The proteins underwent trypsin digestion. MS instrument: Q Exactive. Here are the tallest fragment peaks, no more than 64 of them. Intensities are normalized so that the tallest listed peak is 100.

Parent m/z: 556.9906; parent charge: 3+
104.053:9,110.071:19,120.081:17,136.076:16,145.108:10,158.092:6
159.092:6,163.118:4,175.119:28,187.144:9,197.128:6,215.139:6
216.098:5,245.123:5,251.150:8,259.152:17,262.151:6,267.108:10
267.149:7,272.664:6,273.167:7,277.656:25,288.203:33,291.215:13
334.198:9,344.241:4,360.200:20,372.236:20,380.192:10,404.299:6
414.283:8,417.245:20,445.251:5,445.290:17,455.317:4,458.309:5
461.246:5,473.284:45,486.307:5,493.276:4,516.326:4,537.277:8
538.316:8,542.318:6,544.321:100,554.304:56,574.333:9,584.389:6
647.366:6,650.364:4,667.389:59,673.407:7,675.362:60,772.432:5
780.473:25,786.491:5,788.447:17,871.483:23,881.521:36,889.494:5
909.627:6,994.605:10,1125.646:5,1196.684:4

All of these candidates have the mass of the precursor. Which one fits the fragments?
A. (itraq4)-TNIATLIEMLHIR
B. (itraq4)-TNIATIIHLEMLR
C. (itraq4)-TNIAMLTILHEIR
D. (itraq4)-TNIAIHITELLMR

C ((itraq4)-TNIAMLTILHEIR). The counts of b and y ions that match are 7 for A, 7 for B, 18 for C and 6 for D.

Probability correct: 98%
Annotated peaks: {"immonium M": 104.053, "immonium H": 110.071, "intact tag": 145.108, "y1-NH3": 158.092, "y1": 175.119, "int LT-CO": 187.144, "int LT-H2O": 197.128, "int LT": 215.139, "int LH": 251.150, "int HE": 267.108, "y4 2+": 277.656, "y2": 288.203, "y5 2+": 334.198, "b2": 360.200, "int LHE": 380.192, "y3": 417.245, "a3": 445.290, "b3": 473.284, "int ILHE": 493.276, "a4": 516.326, "y4-NH3": 537.277, "b4": 544.321, "y4": 554.304, "a5": 647.366, "y5-NH3": 650.364, "y5": 667.389, "b5": 675.362, "y6": 780.473, "b6": 788.447, "b7-H2O": 871.483, "y7": 881.521, "b7": 889.494, "y8": 994.605, "y9": 1125.646, "y10": 1196.684}